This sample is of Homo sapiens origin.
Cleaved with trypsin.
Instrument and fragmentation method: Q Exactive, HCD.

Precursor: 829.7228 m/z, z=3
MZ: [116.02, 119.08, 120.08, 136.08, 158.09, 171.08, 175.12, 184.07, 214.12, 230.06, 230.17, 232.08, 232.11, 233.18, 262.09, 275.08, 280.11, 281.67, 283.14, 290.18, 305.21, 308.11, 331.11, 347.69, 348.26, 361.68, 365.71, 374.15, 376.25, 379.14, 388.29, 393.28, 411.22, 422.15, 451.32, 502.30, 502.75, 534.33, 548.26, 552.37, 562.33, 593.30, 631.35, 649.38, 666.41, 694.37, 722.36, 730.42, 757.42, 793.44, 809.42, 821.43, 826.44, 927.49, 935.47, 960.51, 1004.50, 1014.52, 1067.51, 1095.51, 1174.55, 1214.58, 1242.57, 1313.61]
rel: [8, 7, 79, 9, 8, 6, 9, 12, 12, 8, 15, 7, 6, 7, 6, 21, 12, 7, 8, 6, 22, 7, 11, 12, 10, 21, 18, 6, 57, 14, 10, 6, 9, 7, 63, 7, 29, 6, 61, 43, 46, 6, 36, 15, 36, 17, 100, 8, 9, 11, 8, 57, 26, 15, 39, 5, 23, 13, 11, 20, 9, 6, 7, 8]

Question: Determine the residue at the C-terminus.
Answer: Lysine (K).

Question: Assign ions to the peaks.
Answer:
y1 451.32
y2 552.37
y3 666.41
y4 826.44
y5 927.49
y6 1014.52
y7 1174.55
b1 376.25
b2 562.33
b3 722.36
b4 821.43
b5 935.47
b6 1095.51
b7 1242.57
b8 1313.61
y3-NH3 649.38
y4-NH3 809.42
a1 348.26
a3 694.37
a4 793.44
a6 1067.51
a7 1214.58
internal VN 214.12
internal AC[+57.0215] 232.08
internal TC[+57.0215] 262.09
internal NC[+57.0215] 275.08
internal C[+57.0215]F-CO 280.11
internal C[+57.0215]F 308.11
internal C[+57.0215]VN 374.15
internal C[+57.0215]FA 379.14
internal NC[+57.0215]F 422.15
imm F 120.08
tag ion 305.21

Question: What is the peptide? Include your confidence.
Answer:
1. [+304.2071]-AWC[+57.0215]VNC[+57.0215]FAC[+57.0215]STC[+57.0215]NTK[+304.2071] - confident, 99%

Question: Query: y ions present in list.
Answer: y1, y2, y3, y4, y5, y6 and y7.

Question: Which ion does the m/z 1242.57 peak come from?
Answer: mz=1242.57; ion=b7; description=the first 7 residues (AWCVNCF), charge 1+